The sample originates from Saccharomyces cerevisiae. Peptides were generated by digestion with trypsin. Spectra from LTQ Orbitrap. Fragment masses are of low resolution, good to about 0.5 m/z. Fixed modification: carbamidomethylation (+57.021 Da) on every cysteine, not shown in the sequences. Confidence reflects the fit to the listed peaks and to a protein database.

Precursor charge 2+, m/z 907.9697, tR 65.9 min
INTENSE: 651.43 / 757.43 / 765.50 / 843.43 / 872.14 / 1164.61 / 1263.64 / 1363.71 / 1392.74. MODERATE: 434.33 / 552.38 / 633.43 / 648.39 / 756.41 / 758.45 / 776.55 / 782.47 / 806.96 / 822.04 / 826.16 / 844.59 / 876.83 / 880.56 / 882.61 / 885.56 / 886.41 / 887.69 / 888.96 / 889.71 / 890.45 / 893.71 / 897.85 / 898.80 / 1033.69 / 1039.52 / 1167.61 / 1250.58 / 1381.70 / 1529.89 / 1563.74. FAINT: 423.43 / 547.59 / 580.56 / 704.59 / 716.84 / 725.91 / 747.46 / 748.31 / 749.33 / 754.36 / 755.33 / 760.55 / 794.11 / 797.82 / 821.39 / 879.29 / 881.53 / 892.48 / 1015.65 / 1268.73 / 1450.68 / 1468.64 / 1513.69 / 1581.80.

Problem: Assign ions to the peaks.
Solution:
* 434.33 = y4
* 547.59 = y5 +I
* 648.39 = y6 +T
* 776.55 = y7 +Q
* 1033.69 = y9 +EQ
* 1164.61 = y10 +M
* 1263.64 = y11 +V
* 1392.74 = y12 +E
* 1529.89 = y13 +H
* 765.50 = y13²⁺
* 822.04 = y14²⁺ +I
* 423.43 = b4
* 552.38 = b5 +E
* 651.43 = b6 +V
* 782.47 = b7 +M
* 1039.52 = b9 +EQ
* 1167.61 = b10 +Q
* 1268.73 = b11 +T
* 1381.70 = b12 +I
* 1468.64 = b13 +S
* 1581.80 = b14 +I
* 1015.65 = y9-H2O
* 756.41 = y13-H2O²⁺
* 633.43 = b6-H2O
* 1250.58 = b11-H2O
* 1363.71 = b12-H2O
* 1450.68 = b13-H2O
* 725.91 = b13-H2O²⁺
* 754.36 = a7

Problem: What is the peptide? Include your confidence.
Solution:
1) TAIHEVMEQQTISISK	99%

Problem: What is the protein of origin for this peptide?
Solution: DNA replication licensing factor MCM7 (MCM7, P38132), residues 535 to 550.

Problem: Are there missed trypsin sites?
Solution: No, none.

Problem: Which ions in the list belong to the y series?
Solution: y4, y5, y6, y7, y9, y10, y11, y12, y13 and y14.